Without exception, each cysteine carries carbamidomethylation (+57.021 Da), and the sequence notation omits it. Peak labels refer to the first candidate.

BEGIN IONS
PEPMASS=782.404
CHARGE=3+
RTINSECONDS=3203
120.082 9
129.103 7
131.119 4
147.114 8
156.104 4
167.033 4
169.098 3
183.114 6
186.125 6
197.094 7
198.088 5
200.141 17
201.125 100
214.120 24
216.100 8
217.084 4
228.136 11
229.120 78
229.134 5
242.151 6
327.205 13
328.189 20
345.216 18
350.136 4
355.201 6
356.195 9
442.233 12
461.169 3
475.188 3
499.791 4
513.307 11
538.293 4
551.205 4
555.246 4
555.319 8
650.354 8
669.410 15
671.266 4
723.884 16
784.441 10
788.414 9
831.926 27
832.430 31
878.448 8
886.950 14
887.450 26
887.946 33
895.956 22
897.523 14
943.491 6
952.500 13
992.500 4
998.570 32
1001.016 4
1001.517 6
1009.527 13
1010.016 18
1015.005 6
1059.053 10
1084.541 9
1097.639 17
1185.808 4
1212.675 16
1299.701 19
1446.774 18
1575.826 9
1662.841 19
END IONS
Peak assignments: {"a2": 201.125, "b2": 229.120, "y16-NH3++ iso1": 887.946, "y9": 998.570, "y15++ iso1": 832.430, "y15++": 831.926, "y16-NH3++": 887.450, "internal VN": 214.120, "y16++": 895.956, "b3": 328.189, "y12": 1299.701, "y15": 1662.841, "y13": 1446.774, "y3": 345.216, "y10": 1097.639, "internal NL-CO": 200.141, "y13++": 723.884, "y11": 1212.675, "y6": 669.410, "y8": 897.523, "y16-H2O++": 886.950, "y17++": 952.500, "y18++": 1009.527, "y3-H2O": 327.205, "b4": 442.233, "internal NL": 228.136, "y5": 513.307, "y7": 784.441, "y19++": 1059.053, "F immonium": 120.082, "y14++": 788.414, "internal NLQ": 356.195, "y14": 1575.826, "b5": 555.319, "y1": 147.114, "internal QS": 216.100, "y12++": 650.354, "y1-H2O": 129.103, "internal LQ": 242.151, "internal VN-CO": 186.125, "y17-H2O++": 943.491, "b18++ iso1": 1001.517, "internal QS-H2O": 198.088, "b5-NH3": 538.293, "b18++": 1001.016, "internal SE": 217.084, "internal FSD": 350.136, "b18-NH3++": 992.500, "y9++": 499.791, "internal PA": 169.098}
Call: DIVNLQSEFSDVTLDRPAPTK
Estimated confidence: very high
Modified residues: none; Formula: C102H165N27O36; Theoretical neutral mass: 2344.1911 Da; Share of listed intensity explained: 89%; Backbone bonds with an ion: 17 of 20; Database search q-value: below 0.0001; Measured neutral mass: 2344.190 Da

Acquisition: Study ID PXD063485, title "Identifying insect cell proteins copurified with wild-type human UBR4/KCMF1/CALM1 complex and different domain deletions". The sample material stems from Trichoplusia ni. Conditions of this sample: strain: High Five cells; material: purified recombinant human UBR4/KCMF1/CALM1 complex with copurified insect proteins; extract: HisTrap affinity and size-exclusion purification. Digest: trypsin. Fragmentation: HCD; instrument: Orbitrap Exploris 480.